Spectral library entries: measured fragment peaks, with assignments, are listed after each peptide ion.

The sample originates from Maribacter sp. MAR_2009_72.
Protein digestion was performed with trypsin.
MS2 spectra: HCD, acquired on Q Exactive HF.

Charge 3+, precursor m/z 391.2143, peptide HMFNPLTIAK
86.097 (1000) (imm. L/I)
530.217 (695) (b4)
129.102 (487) (y1-H2O)
147.113 (475) (y1)
110.071 (440) (imm. H)
84.081 (435) (imm. K-NH3)
432.282 (347) (y4)
218.150 (310) (y2)
120.081 (269) (imm. F)
130.086 (240) (y1-NH3)
269.106 (225) (b2)
199.180 (194)
136.075 (179)
554.300 (164)
187.144 (156) (internal-LT-CO)
215.139 (153) (internal-LT)
175.118 (116)
485.194 (109)
398.162 (108) (b3-H2O)
149.023 (105)
245.128 (102)
193.108 (98)
102.055 (94)
87.055 (93) (imm. N)
310.175 (93)
224.139 (87)
294.179 (86)
244.165 (84)
502.239 (80)
416.175 (79) (b3)
84.045 (78)
611.385 (74)
321.713 (74) (y6++)
196.145 (73)
197.128 (73) (internal-LT-H2O)
545.364 (73) (y5)
276.167 (72)
331.233 (72) (y3)
594.323 (72)
200.139 (67) (y2-H2O)
213.375 (65)
217.133 (65)
104.053 (63) (imm. M)
183.148 (63)
530.301 (61)
466.264 (60)
291.628 (59)
389.251 (58)
555.295 (58)
101.071 (54)
277.653 (53)
434.227 (49)
159.090 (47)
468.282 (46)
373.185 (46)
730.395 (46)
683.423 (45)
342.217 (45)
478.300 (44)
88.039 (42)
374.177 (41)
201.124 (41) (y2-NH3)
395.230 (39)
241.112 (38) (a2)
175.089 (36)
498.311 (36)
583.332 (35)
211.140 (35)
300.480 (34)
438.651 (34)
226.119 (33)
131.068 (33)
937.333 (33)
143.117 (32)
292.165 (32)
642.406 (32)
91.055 (31)
270.192 (30)
793.061 (30)
122.956 (30)
116.495 (29)
167.034 (29)
158.092 (28)
Est. probability: 0.99

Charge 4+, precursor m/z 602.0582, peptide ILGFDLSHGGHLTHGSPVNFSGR
199.180 (1000) (a2)
920.457 (642) (y9)
776.405 (637) (y7)
961.553 (528)
727.020 (491) (y21+++)
604.296 (352)
227.175 (337) (b2)
874.426 (337) (y17++ isotope)
830.407 (315) (y16++)
320.124 (293) (internal-GFD)
1057.514 (289) (y10)
873.925 (280) (y17++)
761.879 (276) (y15++)
529.262 (274) (y10++)
580.284 (267) (y5)
1074.535 (263)
481.281 (244)
803.910 (242)
863.438 (236) (y8)
903.456 (226)
759.271 (185)
171.149 (181)
659.319 (179) (y19+++ isotope)
592.814 (177)
957.449 (176)
717.374 (171)
740.372 (171)
721.345 (166)
764.715 (163) (y22+++)
1056.524 (159)
177.102 (159) (internal-GF-CO)
244.165 (152)
203.085 (144)
175.119 (139) (y1)
1158.571 (135) (y11)
1021.488 (131)
201.123 (131) (internal-LS)
1104.517 (126)
228.134 (122)
175.090 (122)
658.990 (121) (y19+++)
185.165 (119)
246.181 (115)
930.468 (113) (y18++)
705.352 (112)
702.315 (111)
205.097 (111) (internal-GF)
497.286 (110)
1017.513 (101)
533.271 (101)
987.973 (99) (y19++)
908.402 (97)
708.352 (97)
1122.538 (96)
1002.530 (94)
721.013 (92)
826.406 (91)
466.240 (91) (y4)
679.351 (90) (y6)
816.405 (90)
579.788 (89) (y11++)
554.272 (86)
173.128 (86) (internal-LS-CO)
693.318 (86)
657.300 (84)
845.438 (82)
662.344 (81)
758.711 (81)
596.226 (81)
242.186 (81)
715.348 (81)
520.250 (80)
818.426 (79)
958.477 (78)
588.318 (77)
803.381 (77)
388.704 (76) (y7++)
753.366 (76) (y15-NH3++)
540.281 (76)
217.136 (75)
286.153 (75)
919.488 (74)
661.330 (74)
872.400 (73)
916.464 (72)
758.055 (72)
562.273 (72) (y5-H2O)
865.427 (72)
195.087 (71) (internal-HG)
790.409 (68)
621.304 (68)
183.113 (67) (internal-LS-H2O)
760.388 (67)
197.128 (65) (internal-PV)
582.951 (65) (y17+++)
963.537 (65)
884.416 (65)
171.112 (63) (internal-LG)
703.850 (63)
200.139 (62)
Est. probability: 0.99